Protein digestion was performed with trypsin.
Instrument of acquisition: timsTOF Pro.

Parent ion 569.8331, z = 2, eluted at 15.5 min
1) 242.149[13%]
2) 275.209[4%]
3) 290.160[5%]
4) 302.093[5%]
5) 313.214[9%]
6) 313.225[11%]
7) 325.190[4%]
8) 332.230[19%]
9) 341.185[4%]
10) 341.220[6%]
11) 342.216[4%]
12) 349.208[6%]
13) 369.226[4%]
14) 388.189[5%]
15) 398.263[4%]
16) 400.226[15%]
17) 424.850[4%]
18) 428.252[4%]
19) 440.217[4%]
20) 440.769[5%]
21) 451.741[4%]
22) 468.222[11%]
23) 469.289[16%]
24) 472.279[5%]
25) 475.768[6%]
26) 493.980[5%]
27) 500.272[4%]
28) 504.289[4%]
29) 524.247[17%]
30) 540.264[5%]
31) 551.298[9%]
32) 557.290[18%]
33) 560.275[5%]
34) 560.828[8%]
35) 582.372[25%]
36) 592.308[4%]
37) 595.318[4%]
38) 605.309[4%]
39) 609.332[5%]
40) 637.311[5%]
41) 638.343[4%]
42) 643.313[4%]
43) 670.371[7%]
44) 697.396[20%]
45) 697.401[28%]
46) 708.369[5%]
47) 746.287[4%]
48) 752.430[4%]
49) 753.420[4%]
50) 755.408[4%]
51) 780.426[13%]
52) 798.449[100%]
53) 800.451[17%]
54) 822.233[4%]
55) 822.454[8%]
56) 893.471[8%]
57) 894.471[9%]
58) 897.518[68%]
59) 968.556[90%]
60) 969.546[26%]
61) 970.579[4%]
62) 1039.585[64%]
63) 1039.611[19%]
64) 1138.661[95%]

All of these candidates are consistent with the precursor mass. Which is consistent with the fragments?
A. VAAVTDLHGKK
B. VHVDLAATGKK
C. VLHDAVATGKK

A
Tally of matched b and y ions: 14 for A, 3 for B and 3 for C.

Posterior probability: 0.99
Peak annotations:
m/z 242.149: b3
m/z 275.209: y2
m/z 313.225: a4
m/z 332.230: y3
m/z 341.220: b4
m/z 349.208: y6 2+
m/z 469.289: y4
m/z 557.290: b6
m/z 560.828: prec-H2O 2+
m/z 582.372: y5
m/z 670.371: b7
m/z 697.401: y6
m/z 798.449: y7
m/z 897.518: y8
m/z 968.556: y9
m/z 1039.585: y10
m/z 1138.661: prec